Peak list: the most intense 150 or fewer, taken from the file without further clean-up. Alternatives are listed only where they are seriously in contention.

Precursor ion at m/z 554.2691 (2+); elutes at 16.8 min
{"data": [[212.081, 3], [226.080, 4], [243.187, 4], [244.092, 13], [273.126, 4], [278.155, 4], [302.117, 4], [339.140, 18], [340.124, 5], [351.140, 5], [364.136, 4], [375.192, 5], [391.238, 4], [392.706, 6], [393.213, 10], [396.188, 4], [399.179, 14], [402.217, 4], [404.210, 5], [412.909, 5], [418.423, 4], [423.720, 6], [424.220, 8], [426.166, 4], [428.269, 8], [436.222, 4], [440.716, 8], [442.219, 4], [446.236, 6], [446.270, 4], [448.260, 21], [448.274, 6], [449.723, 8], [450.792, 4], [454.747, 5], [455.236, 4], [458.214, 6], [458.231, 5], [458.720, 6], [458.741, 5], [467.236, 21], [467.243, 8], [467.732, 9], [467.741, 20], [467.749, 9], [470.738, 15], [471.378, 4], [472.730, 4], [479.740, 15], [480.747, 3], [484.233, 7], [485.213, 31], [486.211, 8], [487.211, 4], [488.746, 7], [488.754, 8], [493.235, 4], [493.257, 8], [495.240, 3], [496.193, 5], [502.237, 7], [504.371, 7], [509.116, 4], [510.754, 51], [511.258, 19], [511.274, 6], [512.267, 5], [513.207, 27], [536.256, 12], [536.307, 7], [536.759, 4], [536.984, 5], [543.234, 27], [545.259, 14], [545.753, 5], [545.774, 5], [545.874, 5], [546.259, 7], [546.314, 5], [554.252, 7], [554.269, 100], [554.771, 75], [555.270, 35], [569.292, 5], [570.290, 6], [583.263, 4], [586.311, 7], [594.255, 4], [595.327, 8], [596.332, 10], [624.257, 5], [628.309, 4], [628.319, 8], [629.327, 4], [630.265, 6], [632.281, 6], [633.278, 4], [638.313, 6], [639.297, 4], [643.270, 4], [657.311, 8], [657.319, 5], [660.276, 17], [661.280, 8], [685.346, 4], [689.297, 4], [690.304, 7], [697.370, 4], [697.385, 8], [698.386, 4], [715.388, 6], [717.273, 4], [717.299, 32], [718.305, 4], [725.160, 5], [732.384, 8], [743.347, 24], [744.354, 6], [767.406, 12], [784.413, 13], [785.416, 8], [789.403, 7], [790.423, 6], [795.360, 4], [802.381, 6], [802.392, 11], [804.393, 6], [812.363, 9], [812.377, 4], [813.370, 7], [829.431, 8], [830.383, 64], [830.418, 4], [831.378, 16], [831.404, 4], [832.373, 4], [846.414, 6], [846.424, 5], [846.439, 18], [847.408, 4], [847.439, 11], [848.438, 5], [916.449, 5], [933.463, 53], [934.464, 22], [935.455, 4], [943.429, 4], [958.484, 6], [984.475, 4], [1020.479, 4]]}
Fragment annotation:
  278.16 y(2) +KM
  391.24 y(3) +L
  448.26 y(4) +G
  595.33 y(5) +F
  732.38 y(6) +H
  789.40 y(7) +G
  846.42 y(8) +G
  423.72 y(8)²⁺
  933.46 y(9) +S
  467.24 y(9)²⁺
  510.75 y(10)²⁺ +S
  513.21 b(6)
  660.28 b(7) +F
  717.30 b(8) +G
  830.38 b(9) +L
  958.48 b(10) +K
  479.74 b(10)²⁺
  916.45 y(9)-NH3
  458.23 y(9)-H2O²⁺
  458.72 y(9)-NH3²⁺
  502.24 y(10)-NH3²⁺
  244.09 b(3)-H2O
  812.36 b(9)-H2O
  470.74 b(10)-H2O²⁺
  485.21 a(6)
  632.28 a(7)
  802.39 a(9)
  545.26 precursor-H2O²⁺
  545.75 precursor-NH3²⁺
  554.27 precursor²⁺
  339.14 SGGH internal
  399.18 GGHF internal
  467.74 y(9)²⁺ M+1
  486.21 a(6) M+1
  487.21 a(6) M+2
  511.26 y(10)²⁺ M+1
  554.77 precursor²⁺ M+1
  555.27 precursor²⁺ M+2
  661.28 b(7) M+1
  718.31 b(8) M+1
  813.37 b(9)-H2O M+1
  934.46 y(9) M+1
Putative IDs:
1) SSSGGHFGLKM [99%]
Mods: none
Elemental formula: C47H74N14O15S
Precursor mass error: +5.2 ppm
Matched intensity: 55%
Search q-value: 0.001
Protein match: Seminal vesicle secretory protein 5 (Svs5, P30933)
Organism: Mus musculus
Measured neutral mass: 1106.524 Da

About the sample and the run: The sample originates from Mus musculus. The sample: material: muscle; extract: endogenous peptide extract. No protease was added before measurement. MS used: timsTOF HT.